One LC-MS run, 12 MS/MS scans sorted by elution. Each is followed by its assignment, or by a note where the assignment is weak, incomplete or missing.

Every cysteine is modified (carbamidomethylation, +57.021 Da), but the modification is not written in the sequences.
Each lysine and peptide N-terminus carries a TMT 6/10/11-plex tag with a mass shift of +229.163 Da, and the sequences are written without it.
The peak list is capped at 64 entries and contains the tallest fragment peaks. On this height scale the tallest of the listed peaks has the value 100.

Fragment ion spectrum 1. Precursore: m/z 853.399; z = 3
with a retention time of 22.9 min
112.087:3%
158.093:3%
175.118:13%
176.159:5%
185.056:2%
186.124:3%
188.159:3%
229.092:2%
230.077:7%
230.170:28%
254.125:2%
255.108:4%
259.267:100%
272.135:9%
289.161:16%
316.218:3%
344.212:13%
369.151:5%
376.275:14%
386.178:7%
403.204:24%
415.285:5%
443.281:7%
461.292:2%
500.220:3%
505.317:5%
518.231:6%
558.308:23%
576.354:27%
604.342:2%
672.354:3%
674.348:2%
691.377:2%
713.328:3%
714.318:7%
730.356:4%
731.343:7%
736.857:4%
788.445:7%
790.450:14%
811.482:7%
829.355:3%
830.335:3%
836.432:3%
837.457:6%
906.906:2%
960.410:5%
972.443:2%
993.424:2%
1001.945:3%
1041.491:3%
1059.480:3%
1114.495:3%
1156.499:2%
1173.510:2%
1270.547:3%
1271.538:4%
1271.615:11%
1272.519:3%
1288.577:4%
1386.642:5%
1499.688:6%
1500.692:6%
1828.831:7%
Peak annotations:
112.09 imm R-NH3
158.09 y(1)-NH3
175.12 y(1)
230.17 intact tag
272.14 y(2)-NH3
289.16 y(2)
316.22 a(1)
344.21 b(1)
386.18 y(3)-NH3
403.20 y(3)
415.29 a(2)
443.28 b(2)
500.22 y(4)-H2O
518.23 y(4)
558.31 b(3)
672.35 b(4)
714.32 y(6)-NH3
731.34 y(6)
960.41 y(8)
1059.48 y(9)
1156.50 y(10)-NH3
1270.55 y(11)-NH3
1271.62 b(9)
1499.69 b(11)
1500.69 b(11) isotope
Suggested sequence: NVN(+0.98)NRDNVDNNVNDNVN(+0.98)NNR
P(correct): 90%
Other candidates: n/a

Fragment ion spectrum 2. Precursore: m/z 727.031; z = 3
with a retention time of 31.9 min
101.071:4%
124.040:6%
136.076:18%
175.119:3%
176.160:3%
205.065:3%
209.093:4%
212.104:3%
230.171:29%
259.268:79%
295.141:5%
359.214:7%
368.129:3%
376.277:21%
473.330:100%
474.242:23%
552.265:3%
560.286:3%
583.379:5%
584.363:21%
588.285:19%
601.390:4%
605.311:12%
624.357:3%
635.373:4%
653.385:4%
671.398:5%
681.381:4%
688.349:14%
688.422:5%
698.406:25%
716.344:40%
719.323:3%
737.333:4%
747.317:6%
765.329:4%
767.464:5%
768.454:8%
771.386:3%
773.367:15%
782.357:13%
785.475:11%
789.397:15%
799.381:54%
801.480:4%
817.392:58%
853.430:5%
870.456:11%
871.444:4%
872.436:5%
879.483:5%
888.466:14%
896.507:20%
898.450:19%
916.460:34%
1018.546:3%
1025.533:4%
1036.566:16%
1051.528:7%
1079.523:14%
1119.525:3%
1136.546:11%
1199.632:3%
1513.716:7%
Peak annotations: no assignments
Suggested sequence: unidentified

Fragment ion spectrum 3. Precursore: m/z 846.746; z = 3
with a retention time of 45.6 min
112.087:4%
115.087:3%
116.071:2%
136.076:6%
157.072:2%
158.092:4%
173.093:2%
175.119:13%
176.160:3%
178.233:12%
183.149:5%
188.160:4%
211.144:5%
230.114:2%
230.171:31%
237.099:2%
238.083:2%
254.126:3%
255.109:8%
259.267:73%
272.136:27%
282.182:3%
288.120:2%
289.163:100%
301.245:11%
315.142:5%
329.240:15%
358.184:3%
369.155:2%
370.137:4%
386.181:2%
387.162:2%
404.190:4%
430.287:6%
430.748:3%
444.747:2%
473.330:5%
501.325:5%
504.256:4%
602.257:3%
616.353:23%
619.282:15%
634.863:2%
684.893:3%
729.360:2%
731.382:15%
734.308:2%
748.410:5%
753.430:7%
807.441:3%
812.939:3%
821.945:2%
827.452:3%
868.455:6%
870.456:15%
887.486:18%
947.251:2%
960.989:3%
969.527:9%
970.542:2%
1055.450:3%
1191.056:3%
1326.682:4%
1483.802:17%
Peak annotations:
112.09 imm R-NH3
136.08 imm Y
158.09 y(1)-NH3
173.09 internal TA
175.12 y(1)
183.15 internal PL-CO
211.14 internal PL
230.17 intact tag
272.14 y(2)-NH3
282.18 internal PLA
288.12 internal TAD
289.16 y(2)
301.25 a(1)
329.24 b(1)
386.18 y(3)-H2O
387.16 y(3)-NH3
404.19 y(3)
430.29 b(2)
473.33 a(3)
501.33 b(3)
602.26 y(5)-NH3
616.35 b(4)
619.28 y(5)
684.89 b(11)^2
731.38 b(5)
734.31 y(6)
870.46 b(6)-NH3
887.49 b(6)
969.53 b(7)-NH3
1055.45 y(9)
1483.80 b(12)
Suggested sequence: VTADDRVPLATDGTYN(+0.98)NTN(+0.98)NR
P(correct): 95%
Other candidates: n/a

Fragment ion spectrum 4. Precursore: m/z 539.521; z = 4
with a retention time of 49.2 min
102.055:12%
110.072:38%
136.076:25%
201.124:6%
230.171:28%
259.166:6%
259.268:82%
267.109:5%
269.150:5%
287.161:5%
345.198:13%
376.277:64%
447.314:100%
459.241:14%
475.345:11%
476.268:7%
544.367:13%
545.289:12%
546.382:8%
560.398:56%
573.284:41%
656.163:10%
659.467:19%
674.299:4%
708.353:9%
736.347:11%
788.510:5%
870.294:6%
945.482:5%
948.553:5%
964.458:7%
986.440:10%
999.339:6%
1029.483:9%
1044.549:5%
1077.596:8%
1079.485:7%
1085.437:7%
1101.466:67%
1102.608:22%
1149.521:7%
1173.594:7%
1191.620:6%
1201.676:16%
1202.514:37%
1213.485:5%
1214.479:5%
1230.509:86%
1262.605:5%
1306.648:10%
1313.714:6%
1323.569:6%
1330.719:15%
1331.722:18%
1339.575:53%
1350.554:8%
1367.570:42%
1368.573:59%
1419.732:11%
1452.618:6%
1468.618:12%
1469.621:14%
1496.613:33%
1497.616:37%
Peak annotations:
102.06 imm E
110.07 imm H
136.08 imm Y
230.17 intact tag
267.11 internal EH
345.20 b(1)
376.28 y(1)
447.31 y(2)
459.24 b(2)
545.29 a(3)
560.40 y(3)
573.28 b(3)
659.47 y(4)
708.35 a(4)
736.35 b(4)
788.51 y(5)
964.46 b(6)
1101.47 b(7)
1191.62 y(8)
1202.51 a(8)
1213.49 b(8)-NH3
1214.48 b(8)-NH3 isotope
1230.51 b(8)
1306.65 y(9)
1339.58 a(9)
1350.55 b(9)-NH3
1367.57 b(9)
1368.57 b(9) isotope
1419.73 y(10)
1468.62 a(10)
1469.62 a(10) isotope
1496.61 b(10)
1497.62 b(10) isotope
Suggested sequence: DNNYLDDEHEVIAK with a sodium ion in place of a proton (+21.982 Da) (unlocalised)
P(correct): 90%
Other candidates: n/a

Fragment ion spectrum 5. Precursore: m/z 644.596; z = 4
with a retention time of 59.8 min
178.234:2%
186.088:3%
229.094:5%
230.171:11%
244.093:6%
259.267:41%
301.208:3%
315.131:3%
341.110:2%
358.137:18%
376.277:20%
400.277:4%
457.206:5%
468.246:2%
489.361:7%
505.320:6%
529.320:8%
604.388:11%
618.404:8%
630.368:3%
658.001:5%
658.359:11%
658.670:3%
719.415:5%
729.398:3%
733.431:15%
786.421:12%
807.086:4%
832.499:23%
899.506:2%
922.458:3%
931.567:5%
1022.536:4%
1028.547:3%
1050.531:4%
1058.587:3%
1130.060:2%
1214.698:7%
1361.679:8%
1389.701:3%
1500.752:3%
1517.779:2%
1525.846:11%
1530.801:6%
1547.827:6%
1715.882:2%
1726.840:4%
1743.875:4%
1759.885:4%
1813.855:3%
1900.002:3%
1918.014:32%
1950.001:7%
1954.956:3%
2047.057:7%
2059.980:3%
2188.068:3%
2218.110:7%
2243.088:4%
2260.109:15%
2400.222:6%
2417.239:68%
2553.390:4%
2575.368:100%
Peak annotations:
230.17 intact tag
301.21 b(1)
376.28 y(1)
400.28 b(2)
505.32 y(2)
529.32 b(3)
604.39 y(3)
630.37 a(4)
658.36 b(4)
719.42 y(4)
729.40 b(5)
786.42 b(6)
832.50 y(5)
899.51 b(7)
1022.54 a(8)
1050.53 b(8)
1058.59 y(7)
1214.70 y(8)
1361.68 b(11)
1500.75 b(12)-NH3
1517.78 b(12)
1525.85 y(11)
1715.88 a(14)
1726.84 b(14)-NH3
1743.88 b(14)
1900.00 y(15)-H2O
1918.01 y(15)
1954.96 b(16)-NH3
2047.06 y(16)
2575.37 precursor
Suggested sequence: AVEEAGIEPVDRPEIDVEK + a sodium ion in place of a proton (+21.982 Da) (site open)
P(correct): 90%
Other candidates: n/a

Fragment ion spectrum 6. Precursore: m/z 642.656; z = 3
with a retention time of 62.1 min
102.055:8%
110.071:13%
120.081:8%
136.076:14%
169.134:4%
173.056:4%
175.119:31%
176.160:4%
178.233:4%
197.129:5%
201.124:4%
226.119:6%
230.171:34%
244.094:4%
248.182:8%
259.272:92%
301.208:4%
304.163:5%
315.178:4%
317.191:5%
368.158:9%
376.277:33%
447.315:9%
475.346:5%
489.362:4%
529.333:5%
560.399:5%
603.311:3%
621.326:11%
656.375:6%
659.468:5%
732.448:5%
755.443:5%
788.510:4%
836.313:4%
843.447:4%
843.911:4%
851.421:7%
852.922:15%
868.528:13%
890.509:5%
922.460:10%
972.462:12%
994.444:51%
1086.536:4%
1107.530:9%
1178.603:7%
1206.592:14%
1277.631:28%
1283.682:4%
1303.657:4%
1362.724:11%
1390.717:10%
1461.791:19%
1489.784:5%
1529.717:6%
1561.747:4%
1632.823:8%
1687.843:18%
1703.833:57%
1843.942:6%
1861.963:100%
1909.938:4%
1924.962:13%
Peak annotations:
102.06 imm E
175.12 y(1)
230.17 intact tag
301.21 b(1)
621.33 precursor-CH4SO^3
656.38 y(6)-CH4SO
755.44 y(7)-CH4SO
868.53 y(8)-CH4SO
994.44 b(8)
1107.53 b(9)
1178.60 a(10)
1206.59 b(10)
1277.63 b(11)
1362.72 a(12)
1390.72 b(12)
1461.79 a(13)
1489.78 b(13)
1687.84 b(15)-CH4SO
Suggested sequence: AQGAGNEDIVAIVM(+15.99)DR with a sodium ion in place of a proton (+21.982 Da) (unlocalised)
P(correct): 90%
Other candidates: n/a

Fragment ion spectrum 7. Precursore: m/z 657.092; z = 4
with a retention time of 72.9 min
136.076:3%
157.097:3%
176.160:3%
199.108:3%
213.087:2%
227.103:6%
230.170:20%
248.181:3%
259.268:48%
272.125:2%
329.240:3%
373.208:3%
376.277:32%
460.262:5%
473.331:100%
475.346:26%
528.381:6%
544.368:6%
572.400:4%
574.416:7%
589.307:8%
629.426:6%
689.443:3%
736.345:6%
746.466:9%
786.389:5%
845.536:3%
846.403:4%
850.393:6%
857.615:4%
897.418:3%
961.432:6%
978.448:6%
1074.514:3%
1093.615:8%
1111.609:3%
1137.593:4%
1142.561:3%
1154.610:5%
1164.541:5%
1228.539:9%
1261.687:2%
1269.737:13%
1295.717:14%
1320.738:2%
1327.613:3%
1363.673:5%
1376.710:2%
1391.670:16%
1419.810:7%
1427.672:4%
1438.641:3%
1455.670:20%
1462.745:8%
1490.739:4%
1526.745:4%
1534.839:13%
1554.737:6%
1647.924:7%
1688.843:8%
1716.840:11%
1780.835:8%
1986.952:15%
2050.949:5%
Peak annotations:
230.17 intact tag
272.13 internal VGD
376.28 y(1)
460.26 b(2)
475.35 y(2)
574.42 y(3)
589.31 b(3)
689.44 y(4)
736.35 b(4)
746.47 y(5)
786.39 b(5)-CH4SO
845.54 y(6)
850.39 b(5)
978.45 b(6)
1074.51 b(7)-NH3
1164.54 b(8)-CH4SO
1228.54 b(8)
1327.61 b(9)
1391.67 b(10)-CH4SO
1427.67 a(10)
1438.64 b(10)-NH3
1455.67 b(10)
1490.74 b(11)-CH4SO
1526.75 a(11)
1534.84 y(12)
1554.74 b(11)
1647.92 y(13)
1716.84 b(13)-CH4SO
1780.84 b(13)
Suggested sequence: TEEM(+15.99)NQIDVQVPEVGDVVK, carrying a sodium ion in place of a proton (+21.982 Da) at an undetermined site
P(correct): 90%
Other candidates: n/a

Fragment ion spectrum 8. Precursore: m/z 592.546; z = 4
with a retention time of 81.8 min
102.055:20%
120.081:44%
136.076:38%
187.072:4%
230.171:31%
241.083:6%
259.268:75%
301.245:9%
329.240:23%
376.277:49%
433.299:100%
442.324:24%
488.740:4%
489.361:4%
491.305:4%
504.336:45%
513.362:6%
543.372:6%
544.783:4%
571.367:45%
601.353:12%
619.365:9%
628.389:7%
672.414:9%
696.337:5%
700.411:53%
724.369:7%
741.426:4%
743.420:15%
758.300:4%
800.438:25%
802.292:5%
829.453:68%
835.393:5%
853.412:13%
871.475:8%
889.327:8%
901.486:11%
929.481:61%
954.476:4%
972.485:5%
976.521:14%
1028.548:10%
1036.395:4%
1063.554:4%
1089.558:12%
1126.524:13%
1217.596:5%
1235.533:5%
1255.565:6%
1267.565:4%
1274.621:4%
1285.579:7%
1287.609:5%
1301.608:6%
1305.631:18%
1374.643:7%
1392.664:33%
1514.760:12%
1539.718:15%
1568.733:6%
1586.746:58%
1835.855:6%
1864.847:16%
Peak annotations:
102.06 imm E
120.08 imm F
136.08 imm Y
230.17 intact tag
301.25 a(1)
329.24 b(1)
376.28 y(1)
433.30 y(2)
442.32 b(2)
504.34 y(3)
543.37 a(3)
544.78 y(8)^2
571.37 b(3)
601.35 y(4)-NH3
672.41 a(4)
696.34 y(11)^2
700.41 b(4)
829.45 b(5)
976.52 b(6)
1063.55 b(7)
1217.60 y(9)
1287.61 y(10)-NH3
1374.64 y(11)-NH3
1568.73 b(12)-H2O
1586.75 b(12)
Suggested sequence: VLEEEFSSELGDYNAGK and a sodium ion in place of a proton (+21.982 Da), position not fixed by the fragments
P(correct): 90%
Other candidates: n/a

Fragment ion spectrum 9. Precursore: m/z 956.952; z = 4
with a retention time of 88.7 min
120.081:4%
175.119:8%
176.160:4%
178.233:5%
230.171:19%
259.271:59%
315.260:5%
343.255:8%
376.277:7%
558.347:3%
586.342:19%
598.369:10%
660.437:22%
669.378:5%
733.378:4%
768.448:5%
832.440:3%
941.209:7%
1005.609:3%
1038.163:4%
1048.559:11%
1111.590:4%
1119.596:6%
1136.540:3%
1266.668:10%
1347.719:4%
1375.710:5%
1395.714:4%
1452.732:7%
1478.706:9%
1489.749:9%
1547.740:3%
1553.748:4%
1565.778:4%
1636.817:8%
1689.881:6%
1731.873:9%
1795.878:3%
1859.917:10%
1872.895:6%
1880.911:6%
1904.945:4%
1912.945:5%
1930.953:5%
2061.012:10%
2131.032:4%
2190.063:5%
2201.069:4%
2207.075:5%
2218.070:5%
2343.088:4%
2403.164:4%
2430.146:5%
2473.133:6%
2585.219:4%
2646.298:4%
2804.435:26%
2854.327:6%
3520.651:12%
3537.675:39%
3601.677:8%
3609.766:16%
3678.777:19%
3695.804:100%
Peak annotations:
120.08 imm F
175.12 y(1)
230.17 intact tag
315.26 a(1)
343.26 b(1)
558.35 a(3)
586.34 b(3)
660.44 y(3)
669.38 b(4)-CH4SO
733.38 b(4)
768.45 b(5)-CH4SO
832.44 b(5)
1048.56 y(7)
1111.59 b(8)-CH4SO
1119.60 y(8)
1266.67 y(9)
1395.71 y(10)
Suggested sequence: LQDM(+15.99)VQNTIENIEEAEASMEFASGEDKQR plus a potassium ion in place of a proton (+37.956 Da), site not determined
P(correct): 40%
Other candidates: anything else [60%]

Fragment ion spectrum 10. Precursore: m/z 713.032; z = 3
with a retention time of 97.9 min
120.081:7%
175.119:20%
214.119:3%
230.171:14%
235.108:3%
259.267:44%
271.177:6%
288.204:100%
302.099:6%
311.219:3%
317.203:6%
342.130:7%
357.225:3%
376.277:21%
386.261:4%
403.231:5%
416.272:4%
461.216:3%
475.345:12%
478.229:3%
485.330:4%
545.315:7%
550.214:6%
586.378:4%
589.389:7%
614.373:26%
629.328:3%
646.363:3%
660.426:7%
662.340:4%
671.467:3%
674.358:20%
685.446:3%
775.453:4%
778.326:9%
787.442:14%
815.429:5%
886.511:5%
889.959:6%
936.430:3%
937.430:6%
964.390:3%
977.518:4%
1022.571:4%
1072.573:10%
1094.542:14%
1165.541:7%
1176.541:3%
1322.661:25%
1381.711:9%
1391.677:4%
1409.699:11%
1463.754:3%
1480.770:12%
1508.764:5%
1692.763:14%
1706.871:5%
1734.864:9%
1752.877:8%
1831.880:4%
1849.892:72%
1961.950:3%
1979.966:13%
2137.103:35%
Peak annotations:
175.12 y(1)
230.17 intact tag
271.18 y(2)-NH3
288.20 y(2)
317.20 b(1)
416.27 b(2)
545.32 b(3)
646.36 a(4)
674.36 b(4)
787.44 b(5)
886.51 b(6)
1463.75 y(13)
1831.88 b(15)-H2O
1849.89 b(15)
2137.10 precursor
Suggested sequence: SVEELVADLNSVPENIR plus an aluminium ion in place of three protons (+23.958 Da), site not determined
P(correct): 90%
Other candidates: n/a

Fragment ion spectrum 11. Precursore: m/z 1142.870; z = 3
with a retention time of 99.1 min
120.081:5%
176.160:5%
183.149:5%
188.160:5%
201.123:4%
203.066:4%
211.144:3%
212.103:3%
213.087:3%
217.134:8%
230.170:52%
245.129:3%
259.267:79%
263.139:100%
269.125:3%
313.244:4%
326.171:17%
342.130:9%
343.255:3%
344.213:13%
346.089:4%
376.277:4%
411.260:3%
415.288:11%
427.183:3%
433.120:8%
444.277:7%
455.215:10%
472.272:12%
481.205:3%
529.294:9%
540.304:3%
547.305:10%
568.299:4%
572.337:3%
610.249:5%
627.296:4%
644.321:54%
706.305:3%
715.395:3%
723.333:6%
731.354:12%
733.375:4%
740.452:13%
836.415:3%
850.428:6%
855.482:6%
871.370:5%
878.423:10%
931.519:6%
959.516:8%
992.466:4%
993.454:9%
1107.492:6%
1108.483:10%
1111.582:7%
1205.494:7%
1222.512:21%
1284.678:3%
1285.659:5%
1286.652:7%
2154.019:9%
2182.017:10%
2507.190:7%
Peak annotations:
120.08 imm F
230.17 intact tag
245.13 y(2)-H2O
263.14 y(2)
326.17 internal PID
344.21 b(1)
346.09 internal DDD
433.12 internal SDDD
444.28 a(2)
472.27 b(2)
529.29 b(3)
627.30 b(4)-NH3
644.32 b(4)
731.35 b(5)
850.43 a(6)
878.42 b(6)
992.47 b(7)
1107.49 b(8)
1205.49 b(9)-NH3
1222.51 b(9)
Suggested sequence: NQGN(+0.98)SFNDDPFANDGKPIDISDDDLPF
P(correct): 90%
Other candidates: n/a

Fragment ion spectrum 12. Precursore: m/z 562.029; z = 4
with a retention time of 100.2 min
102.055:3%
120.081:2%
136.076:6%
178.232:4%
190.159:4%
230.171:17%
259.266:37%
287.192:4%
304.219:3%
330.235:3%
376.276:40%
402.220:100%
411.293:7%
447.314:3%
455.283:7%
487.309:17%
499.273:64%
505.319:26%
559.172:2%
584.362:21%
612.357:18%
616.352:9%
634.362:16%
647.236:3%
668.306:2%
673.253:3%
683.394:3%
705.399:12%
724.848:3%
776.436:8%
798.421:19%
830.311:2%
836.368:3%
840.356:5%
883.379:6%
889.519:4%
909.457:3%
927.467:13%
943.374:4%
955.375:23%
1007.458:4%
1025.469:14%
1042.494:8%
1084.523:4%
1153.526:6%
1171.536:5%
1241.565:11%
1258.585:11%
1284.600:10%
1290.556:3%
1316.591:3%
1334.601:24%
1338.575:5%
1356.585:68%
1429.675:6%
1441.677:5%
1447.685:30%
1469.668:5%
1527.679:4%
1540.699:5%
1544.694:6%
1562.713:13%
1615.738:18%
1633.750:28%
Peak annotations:
102.06 imm E
136.08 imm Y
230.17 intact tag
287.19 b(1)
376.28 y(1)
402.22 b(2)
487.31 y(2)-H2O
499.27 b(3)
505.32 y(2)
559.17 internal LYED(+37.95)
584.36 a(4)
612.36 b(4)
616.35 y(3)-H2O
634.36 y(3)
683.39 b(5)
705.40 y(4)
776.44 y(5)
798.42 b(6)
889.52 y(6)
1025.47 y(7)-NH3
1042.49 y(7)
1153.53 y(8)-H2O
1171.54 y(8)
1316.59 y(9)-H2O
1334.60 y(9)
1338.58 b(10)-H2O
1356.59 b(10)
1429.68 y(10)-H2O
1441.68 a(11)
1447.69 y(10)
1469.67 b(11)
1540.70 b(12)
1544.69 y(11)-H2O
1562.71 y(11)
1615.74 y(12)-H2O
1633.75 y(12)
Suggested sequence: GDPIADLYEDIAAEEK with a calcium ion in place of two protons (+37.947 Da) (unlocalised)
P(correct): 90%
Other candidates: n/a

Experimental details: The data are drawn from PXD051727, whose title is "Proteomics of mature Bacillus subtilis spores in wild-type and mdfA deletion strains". Derived from Bacillus subtilis PY79. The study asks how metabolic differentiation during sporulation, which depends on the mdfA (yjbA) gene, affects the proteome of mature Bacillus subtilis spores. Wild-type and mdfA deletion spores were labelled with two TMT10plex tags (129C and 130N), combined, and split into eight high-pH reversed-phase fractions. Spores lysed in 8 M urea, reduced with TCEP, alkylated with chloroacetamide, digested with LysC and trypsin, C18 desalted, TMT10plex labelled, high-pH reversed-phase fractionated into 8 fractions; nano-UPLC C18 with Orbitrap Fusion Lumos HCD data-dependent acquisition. Experimental condition: strain: PY79; material: mature spores; extract: high pH reversed-phase peptide fraction; fraction: 1. The proteins underwent trypsin digestion.